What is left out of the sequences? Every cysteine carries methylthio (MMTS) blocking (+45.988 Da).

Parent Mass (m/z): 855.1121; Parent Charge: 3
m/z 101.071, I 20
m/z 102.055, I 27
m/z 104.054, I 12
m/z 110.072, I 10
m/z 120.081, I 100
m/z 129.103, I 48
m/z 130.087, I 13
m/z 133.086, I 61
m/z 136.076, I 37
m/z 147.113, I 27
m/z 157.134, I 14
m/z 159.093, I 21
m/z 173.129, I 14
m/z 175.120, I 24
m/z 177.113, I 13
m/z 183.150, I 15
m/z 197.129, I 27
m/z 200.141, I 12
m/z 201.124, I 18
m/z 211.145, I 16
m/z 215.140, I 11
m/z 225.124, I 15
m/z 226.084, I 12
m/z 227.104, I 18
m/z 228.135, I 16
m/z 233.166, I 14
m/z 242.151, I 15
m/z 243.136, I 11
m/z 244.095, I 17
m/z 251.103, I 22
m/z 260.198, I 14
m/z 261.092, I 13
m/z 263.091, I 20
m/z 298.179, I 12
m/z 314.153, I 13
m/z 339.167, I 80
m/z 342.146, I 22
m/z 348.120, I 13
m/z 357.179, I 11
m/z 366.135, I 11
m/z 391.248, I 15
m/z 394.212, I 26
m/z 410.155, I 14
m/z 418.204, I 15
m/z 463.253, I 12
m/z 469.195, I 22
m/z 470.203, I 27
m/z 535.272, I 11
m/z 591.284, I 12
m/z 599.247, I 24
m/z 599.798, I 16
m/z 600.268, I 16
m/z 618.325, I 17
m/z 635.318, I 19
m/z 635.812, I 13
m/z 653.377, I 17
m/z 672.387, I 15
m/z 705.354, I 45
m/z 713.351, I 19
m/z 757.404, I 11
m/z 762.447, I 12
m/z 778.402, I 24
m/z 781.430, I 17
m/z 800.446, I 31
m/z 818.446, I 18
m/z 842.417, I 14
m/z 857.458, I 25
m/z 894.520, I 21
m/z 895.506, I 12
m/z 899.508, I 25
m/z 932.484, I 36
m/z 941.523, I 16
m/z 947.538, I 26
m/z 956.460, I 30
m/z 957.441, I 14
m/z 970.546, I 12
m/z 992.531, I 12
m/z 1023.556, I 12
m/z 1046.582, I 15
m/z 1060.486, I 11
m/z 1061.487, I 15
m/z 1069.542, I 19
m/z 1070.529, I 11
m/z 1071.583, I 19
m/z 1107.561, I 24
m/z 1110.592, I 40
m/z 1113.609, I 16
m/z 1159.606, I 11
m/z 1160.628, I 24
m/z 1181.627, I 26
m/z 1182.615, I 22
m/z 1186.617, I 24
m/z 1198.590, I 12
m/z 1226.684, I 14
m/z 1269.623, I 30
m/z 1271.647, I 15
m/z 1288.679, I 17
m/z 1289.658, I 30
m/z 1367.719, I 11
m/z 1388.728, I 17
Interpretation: KPMNEIENLEALASEIQYVMLK
Assignment confidence: high
Lower-ranked matches: none in contention
PTMs: none; Molecular formula: C113H187N27O36S2; Monoisotopic mass: 2562.3073 Da; Bond coverage: 14 of 21; From protein: Vacuolar transporter chaperone complex subunit 4 (VTC4, P47075); Protein positions: 327-348; Residues the ladder does not order: K1-I6, Y18-M20
Assigned peaks:
- y1+, 147.11
- y2+, 260.20
- y5+, 653.38
- y6+, 781.43
- y7+, 894.52
- y8+, 1023.56
- y9+, 1110.59
- y10+, 1181.63
- b6++, 357.18
- b7+, 842.42
- b8+, 956.46
- b9+, 1069.54
- b9++, 535.27
- b10+, 1198.59
- b10++, 599.80
- b11+, 1269.62
- b11++, 635.32
- y1-H2O+, 129.10
- y1-NH3+, 130.09
- b10-NH3++, 591.28
- immonium Q, 101.07
- immonium E, 102.06
- immonium M, 104.05
- immonium Y, 136.08

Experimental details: Sample source (organism): Saccharomyces cerevisiae. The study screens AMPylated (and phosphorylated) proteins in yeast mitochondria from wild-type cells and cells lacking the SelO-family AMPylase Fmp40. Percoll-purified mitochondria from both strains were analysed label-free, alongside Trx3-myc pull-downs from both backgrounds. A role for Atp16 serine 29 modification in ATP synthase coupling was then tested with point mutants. The peptides come from proteins digested with trypsin.